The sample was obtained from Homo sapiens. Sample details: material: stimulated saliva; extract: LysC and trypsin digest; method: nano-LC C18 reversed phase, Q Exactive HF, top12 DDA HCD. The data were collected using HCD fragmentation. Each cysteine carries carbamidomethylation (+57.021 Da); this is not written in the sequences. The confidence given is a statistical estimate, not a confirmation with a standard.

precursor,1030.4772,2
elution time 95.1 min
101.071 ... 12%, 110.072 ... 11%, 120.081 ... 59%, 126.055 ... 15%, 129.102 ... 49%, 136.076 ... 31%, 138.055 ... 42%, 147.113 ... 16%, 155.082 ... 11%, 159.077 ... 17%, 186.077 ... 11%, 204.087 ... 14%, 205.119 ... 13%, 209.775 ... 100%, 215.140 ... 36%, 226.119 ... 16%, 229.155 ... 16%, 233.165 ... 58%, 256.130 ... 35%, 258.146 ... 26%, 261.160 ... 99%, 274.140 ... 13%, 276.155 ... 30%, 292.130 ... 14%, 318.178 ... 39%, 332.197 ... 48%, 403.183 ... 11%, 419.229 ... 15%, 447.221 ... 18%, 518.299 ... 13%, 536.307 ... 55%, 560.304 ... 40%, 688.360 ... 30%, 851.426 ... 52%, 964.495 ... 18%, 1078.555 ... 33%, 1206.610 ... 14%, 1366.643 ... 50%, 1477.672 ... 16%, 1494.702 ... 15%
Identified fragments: 101.071 is immonium Q, 129.102 is y(1)-H2O, 136.076 is immonium Y, 147.113 is y(1), 256.130 is b(3)-H2O, 274.140 is b(3), 292.130 is YQ internal, 318.178 is y(3), 403.183 is b(4), 447.221 is y(4), 518.299 is LYQL internal, 560.304 is y(5), 688.360 is y(6), 851.426 is y(7), 1078.555 is y(9), 1206.610 is y(10), 1366.643 is y(11), 1477.672 is y(12)-NH3, 1494.702 is y(12)
Best candidate: SSVEYQCQNLYQLEGNK
Probability: 0.99
Modifications: only the fixed ones; Molecular formula: C87H134N24O32S